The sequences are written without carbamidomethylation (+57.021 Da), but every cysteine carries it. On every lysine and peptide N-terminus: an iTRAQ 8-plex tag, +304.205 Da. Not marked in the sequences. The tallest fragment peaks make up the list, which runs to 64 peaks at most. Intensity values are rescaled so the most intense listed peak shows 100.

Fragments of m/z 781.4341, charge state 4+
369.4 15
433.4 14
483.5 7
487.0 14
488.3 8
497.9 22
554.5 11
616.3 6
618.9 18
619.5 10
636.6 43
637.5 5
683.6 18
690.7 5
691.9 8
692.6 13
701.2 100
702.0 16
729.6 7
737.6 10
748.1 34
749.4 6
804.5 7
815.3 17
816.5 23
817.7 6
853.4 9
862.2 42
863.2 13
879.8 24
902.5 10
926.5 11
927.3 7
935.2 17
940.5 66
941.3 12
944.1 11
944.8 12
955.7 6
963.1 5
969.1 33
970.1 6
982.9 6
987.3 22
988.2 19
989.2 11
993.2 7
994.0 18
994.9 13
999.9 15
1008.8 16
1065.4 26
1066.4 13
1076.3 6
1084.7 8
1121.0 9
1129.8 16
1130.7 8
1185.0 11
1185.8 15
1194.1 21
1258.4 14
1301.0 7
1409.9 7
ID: KQELEEELDEAVERSLQSILR
Posterior probability: 0.99
Lower-ranked matches: none found
Modified residues: only the fixed ones; Elemental formula: C120[13C]14H228N36[15N]2O46; Theoretical neutral mass: 3121.7080 Da; Mass error: -0.2 ppm; Bond coverage: 15 of 20; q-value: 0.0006; From protein: Neuroendocrine convertase 2 (Pcsk2, P28841); Location: 615-635; Precursor neutral mass: 3121.707 Da
Identified fragments: 369.4 = b1^2+, 433.4 = b2^2+, 487.0 = y8^2+, 488.3 = y4, 497.9 = b3^2+, 554.5 = b4^2+, 616.3 = y5, 618.9 = b5^2+, 636.6 = y11^2+, 683.6 = b6^2+, 701.2 = y12^2+, 729.6 = y6, 737.6 = b1, 748.1 = b7^2+, 749.4 = y13-18^2+, 804.5 = b8^2+, 815.3 = y14^2+, 816.5 = y7, 817.7 = y7 isotope, 862.2 = b9^2+, 879.8 = y15^2+, 926.5 = b10^2+, 944.1 = y16^2+, 955.7 = y8-17, 1008.8 = y17^2+, 1065.4 = y18^2+, 1076.3 = b13^2+, 1084.7 = y9-17, 1129.8 = y19^2+, 1194.1 = y20^2+

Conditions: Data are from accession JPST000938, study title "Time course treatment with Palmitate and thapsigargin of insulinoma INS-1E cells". Taxon: Rattus rattus. The protease here was trypsin. Acquisition details: instrument LTQ Orbitrap Velos, fragmentation CID. Expect fragment mass errors of up to 0.5 m/z.